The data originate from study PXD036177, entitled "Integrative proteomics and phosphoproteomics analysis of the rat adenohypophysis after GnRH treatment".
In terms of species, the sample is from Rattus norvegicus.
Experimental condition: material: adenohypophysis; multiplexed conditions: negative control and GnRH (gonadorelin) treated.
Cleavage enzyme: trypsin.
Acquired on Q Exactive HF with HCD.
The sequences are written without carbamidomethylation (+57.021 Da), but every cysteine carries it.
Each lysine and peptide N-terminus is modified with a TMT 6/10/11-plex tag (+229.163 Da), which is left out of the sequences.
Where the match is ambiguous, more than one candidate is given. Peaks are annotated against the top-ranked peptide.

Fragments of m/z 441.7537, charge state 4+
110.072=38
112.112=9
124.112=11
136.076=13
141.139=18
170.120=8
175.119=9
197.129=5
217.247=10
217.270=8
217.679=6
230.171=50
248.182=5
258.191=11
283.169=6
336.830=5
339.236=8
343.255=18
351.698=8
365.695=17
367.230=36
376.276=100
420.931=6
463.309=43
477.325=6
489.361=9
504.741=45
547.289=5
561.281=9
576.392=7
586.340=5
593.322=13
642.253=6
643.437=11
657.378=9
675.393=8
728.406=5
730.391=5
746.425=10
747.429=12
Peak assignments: 376.28: y1 +K; 489.36: y2 +L; 643.44: y4 +AT(-h2o); 586.34: y8^2; 367.23: b1 +H; 593.32: b3 +PE; 730.39: b4 +H; 365.70: b4^2; 504.74: b6^2 +YD; 336.83: b6^3; 561.28: b7^2 +L; 339.24: a1; 197.13: internal T(-h2o)L; 642.25: internal PEHYD; 110.07: imm. H; 136.08: imm. Y; 230.17: whole tag
Leading candidate: HPEHYDLAT(-h2o)LK (85%)
Mods: dehydration on T9
Molecular formula: C76[13C]8H128N18[15N]2O21
Explained intensity: 61%
Backbone bonds with an ion: 7 of 10
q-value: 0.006
From protein: General transcription factor II-I (Gtf2i, Q5U2Y1)
Protein's organism: Rattus norvegicus
Measured neutral mass: 1762.986 Da
Residues the ladder does not order: P2-E3, Y5-D6, A8-T9